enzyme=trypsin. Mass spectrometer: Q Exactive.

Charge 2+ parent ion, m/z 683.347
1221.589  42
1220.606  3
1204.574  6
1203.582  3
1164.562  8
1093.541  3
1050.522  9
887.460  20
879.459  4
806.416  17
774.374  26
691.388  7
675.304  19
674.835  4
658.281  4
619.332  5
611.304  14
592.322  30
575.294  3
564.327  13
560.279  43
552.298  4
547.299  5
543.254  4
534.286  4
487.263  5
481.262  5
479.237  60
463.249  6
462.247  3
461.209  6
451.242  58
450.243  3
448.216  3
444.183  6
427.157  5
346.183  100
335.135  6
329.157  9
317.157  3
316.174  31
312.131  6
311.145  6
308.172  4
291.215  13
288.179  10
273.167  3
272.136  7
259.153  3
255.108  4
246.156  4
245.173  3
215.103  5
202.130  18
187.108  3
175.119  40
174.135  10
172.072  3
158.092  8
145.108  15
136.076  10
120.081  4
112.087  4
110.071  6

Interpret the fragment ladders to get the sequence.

The 2+ precursor at m/z 683.347 corresponds to a neutral mass of 1364.679 Da.

y series, read from the C-terminus, starting from water plus a proton (19.018):
y1 175.119: +156.101 = R
y3 346.183: +171.064 = a gap that may be G + N (this step gives no order)
y4 461.209: +115.026 = D
y5 560.279: +99.070 = V
y6 675.304: +115.025 = D
y7 774.374: +99.070 = V
y8 887.460: +113.086 = L/I
y9 1050.522: +163.062 = Y
y10 1164.562: +114.040 = N
The gap from the last y ion to the whole peptide (MH+) is 201.12, which corresponds to G with the terminal +144.10

b ions in order from the N-terminus, measured from a proton (1.007):
b1 202.130: +201.123 = G with the terminal +144.10
b2 316.174: +114.044 = N
b3 479.237: +163.063 = Y
b4 592.322: +113.085 = L/I
b5 691.388: +99.066 = V
b6 806.416: +115.028 = D

These steps get as far as (itraq4)-GNYLVDVD[171.064]R, leaving the gaps open. L is written for L/I.

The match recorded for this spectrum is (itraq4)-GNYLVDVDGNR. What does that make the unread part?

- GN: calculated 171.064, observed 171.064
Total: 1364.681 Da calculated, 1364.679 Da from the precursor.

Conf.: 99%
Marked peaks:
y3 346.183
b3 479.237
a3 451.242
y5 560.279
y1 175.119
b2 316.174
b4 592.322
y7 774.374
y8 887.460
y6 675.304
b1 202.130
b6 806.416
intact tag 145.108
a4 564.327
a1 174.135
a2 288.179
imm(Y) 136.076
y9 1050.522
y3-NH3 329.157
y1-NH3 158.092
y10 1164.562
b5 691.388
y2-NH3 272.136
y4 461.209
y4-NH3 444.183
internal VD 215.103
imm(R-NH3) 112.087
y6-NH3 658.281
parent-NH3++ 674.835
y5-NH3 543.254
internal GN 172.072
internal VD-CO 187.108
b4-NH3 575.294